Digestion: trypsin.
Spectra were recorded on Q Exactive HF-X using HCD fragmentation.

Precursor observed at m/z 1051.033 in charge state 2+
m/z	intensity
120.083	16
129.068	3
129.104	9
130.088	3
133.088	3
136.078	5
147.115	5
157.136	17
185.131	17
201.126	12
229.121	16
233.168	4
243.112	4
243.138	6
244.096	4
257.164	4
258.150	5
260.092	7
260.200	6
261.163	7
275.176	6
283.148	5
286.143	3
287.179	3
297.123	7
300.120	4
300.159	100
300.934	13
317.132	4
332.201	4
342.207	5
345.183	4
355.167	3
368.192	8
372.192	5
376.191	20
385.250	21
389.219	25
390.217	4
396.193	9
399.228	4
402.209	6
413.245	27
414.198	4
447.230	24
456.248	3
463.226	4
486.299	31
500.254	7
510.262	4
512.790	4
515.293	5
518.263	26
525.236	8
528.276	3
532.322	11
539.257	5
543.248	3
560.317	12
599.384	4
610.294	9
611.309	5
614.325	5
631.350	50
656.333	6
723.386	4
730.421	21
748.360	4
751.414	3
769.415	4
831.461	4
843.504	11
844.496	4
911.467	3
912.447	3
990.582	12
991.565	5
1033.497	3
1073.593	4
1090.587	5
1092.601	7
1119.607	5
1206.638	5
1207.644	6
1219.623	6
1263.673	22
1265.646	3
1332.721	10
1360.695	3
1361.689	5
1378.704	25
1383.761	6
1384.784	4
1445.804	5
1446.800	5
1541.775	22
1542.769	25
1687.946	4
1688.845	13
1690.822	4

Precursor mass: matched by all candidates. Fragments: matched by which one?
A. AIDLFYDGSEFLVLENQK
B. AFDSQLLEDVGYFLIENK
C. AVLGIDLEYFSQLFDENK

The answer is AIDLFYDGSEFLVLENQK, option A.

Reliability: high, 90%
Annotation:
- 147.115: y1
- 275.176: y2
- 389.219: y3
- 518.263: y4
- 631.350: y5
- 730.421: y6
- 843.504: y7
- 990.582: y8
- 1119.607: y9
- 1263.673: y11
- 1378.704: y12
- 1541.775: y13
- 1688.845: y14
- 185.131: b2
- 300.159: b3
- 413.245: b4
- 560.317: b5
- 723.386: b6
- 129.104: y1-H2O
- 130.088: y1-NH3
- 257.164: y2-H2O
- 258.150: y2-NH3
- 372.192: y3-NH3
- 500.254: y4-H2O
- 614.325: y5-NH3
- 1360.695: y12-H2O
- 1361.689: y12-NH3
- 157.136: a2
- 385.250: a4
- 532.322: a5
- 201.126: int(ID-CO)
- 229.121: int(ID)
- 233.168: int(LF-CO)
- 243.112: int(NQ)
- 243.138: int(LE)
- 244.096: int(EN)
- 260.092: int(DGS)
- 261.163: int(LF)
- 342.207: int(IDL)
- 376.191: int(DLF)
- 539.257: int(DLFY)
- 120.083: immonium F
- 136.078: immonium Y
- 1542.769: y13 isotope